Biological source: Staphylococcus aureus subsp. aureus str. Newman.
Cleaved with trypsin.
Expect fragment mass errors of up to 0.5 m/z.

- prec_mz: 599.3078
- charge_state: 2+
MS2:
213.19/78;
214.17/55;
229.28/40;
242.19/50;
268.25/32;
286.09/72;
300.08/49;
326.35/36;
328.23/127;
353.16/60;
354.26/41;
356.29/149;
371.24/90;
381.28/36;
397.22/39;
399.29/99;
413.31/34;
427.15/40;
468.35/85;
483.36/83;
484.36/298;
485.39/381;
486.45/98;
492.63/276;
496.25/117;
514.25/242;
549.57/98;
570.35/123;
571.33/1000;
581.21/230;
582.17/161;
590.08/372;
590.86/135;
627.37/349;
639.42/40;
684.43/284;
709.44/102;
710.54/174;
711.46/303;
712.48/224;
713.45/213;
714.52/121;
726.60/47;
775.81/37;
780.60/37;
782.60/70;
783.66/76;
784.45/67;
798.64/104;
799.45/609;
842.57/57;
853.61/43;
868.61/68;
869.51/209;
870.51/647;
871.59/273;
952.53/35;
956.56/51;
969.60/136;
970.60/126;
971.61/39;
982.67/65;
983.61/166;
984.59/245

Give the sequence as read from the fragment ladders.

Precursor record: m/z 599.3078 | charge 2+ | neutral mass 1196.601 Da.

Start at 19.018 (water plus a proton) and follow the y series from the C-terminus:
y? 242.19: +223.17 = an unread stretch
y? 356.29: +114.10 = N
y? 484.36: +128.07 = K/Q
y? 571.33: +86.97 = S
y? 684.43: +113.10 = L/I
y? 799.45: +115.02 = D
y? 870.51: +71.06 = A
y? 969.60: +99.09 = V
What remains between the final y ion and the whole peptide (MH+)? 228.01 = possibly D + L/I, or E + V, or M + P, or N + N (order not shown)

Start at 1.007 (a proton) and follow the b series from the N-terminus:
b2 229.28: +228.27 = possibly D + L/I, or E + V, or M + P, or N + N (order not shown)
b3 328.23: +98.95 = V
b4 399.29: +71.06 = A
b5 514.25: +114.96 = D
b6 627.37: +113.12 = L/I
b8 842.57: +215.20 = possibly K/Q + S, or N + T (order not shown)
b9 956.56: +113.99 = N
What remains between the final b ion and the whole peptide (MH+, less water)? 223.04 = an unread stretch

Combined: <gap 228.27>VADLS(K/Q)N<gap 223.17>. These steps give only the mass of each gap. L stands for leucine or isoleucine, which have the same mass.

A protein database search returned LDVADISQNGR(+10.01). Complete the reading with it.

228.27: LD, 228.111 by calculation
223.17: GR(+10.01), 223.131 by calculation
The whole peptide comes to 1196.602 Da, against 1196.601 measured.

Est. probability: 99%
Marked peaks: y2 = 242.19 | y3 = 356.29 | y4 = 484.36 | y5 = 571.33 | y6 = 684.43 | y7 = 799.45 | y8 = 870.51 | y9 = 969.60 | y9++ = 485.39 | b2 = 229.28 | b3 = 328.23 | b4 = 399.29 | b5 = 514.25 | b6 = 627.37 | b8 = 842.57 | b9 = 956.56 | y9-NH3 = 952.53 | b4-H2O = 381.28 | b5-H2O = 496.25 | a4 = 371.24 | precursor-H2O++ = 590.08 | y8 M+1 = 871.59